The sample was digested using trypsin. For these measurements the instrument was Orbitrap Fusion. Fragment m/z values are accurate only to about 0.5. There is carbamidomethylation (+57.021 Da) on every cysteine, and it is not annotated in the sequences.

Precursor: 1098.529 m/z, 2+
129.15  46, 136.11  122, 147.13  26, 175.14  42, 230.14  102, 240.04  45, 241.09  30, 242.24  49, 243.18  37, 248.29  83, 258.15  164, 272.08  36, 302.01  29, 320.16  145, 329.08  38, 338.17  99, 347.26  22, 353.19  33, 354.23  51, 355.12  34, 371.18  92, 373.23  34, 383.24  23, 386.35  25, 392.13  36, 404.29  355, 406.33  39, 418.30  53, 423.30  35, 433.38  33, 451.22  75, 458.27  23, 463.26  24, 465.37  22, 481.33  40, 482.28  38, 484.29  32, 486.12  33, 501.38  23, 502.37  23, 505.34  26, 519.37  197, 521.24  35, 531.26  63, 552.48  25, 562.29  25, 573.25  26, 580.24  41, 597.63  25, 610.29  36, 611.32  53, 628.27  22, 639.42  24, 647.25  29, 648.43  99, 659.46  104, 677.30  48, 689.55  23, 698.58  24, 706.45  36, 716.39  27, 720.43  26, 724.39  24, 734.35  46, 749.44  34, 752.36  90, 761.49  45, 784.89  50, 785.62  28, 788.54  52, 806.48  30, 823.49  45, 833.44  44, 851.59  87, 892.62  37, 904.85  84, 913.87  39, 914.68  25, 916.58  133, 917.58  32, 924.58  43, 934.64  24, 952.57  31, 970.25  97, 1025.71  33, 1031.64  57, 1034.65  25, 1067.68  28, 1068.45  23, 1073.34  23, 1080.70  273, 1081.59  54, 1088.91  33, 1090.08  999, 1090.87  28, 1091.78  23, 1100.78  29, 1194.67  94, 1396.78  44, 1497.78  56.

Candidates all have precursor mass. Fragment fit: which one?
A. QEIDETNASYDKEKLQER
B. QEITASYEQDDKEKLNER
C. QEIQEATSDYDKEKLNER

Option: C; peptide: QEIQEATSDYDKEKLNER.

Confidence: confident, 99%
Identified fragments: 136.11 imm(Y), 175.14 y(1)+, 230.14 a(2)+, 258.15 b(2)+, 353.19 b(3)-H2O+, 354.23 b(3)-NH3+, 371.18 b(3)+, 418.30 y(3)+, 481.33 b(4)-H2O+, 531.26 y(4)+, 610.29 b(5)-H2O+, 611.32 b(5)-NH3+, 628.27 b(5)+, 659.46 y(5)+, 749.44 y(12)++, 784.89 y(13)++, 788.54 y(6)+, 916.58 y(7)+, 917.58 y(7)+ 13C, 970.25 y(16)++, 1031.64 y(8)+, 1194.67 y(9)+, 1396.78 y(11)+, 1497.78 y(12)+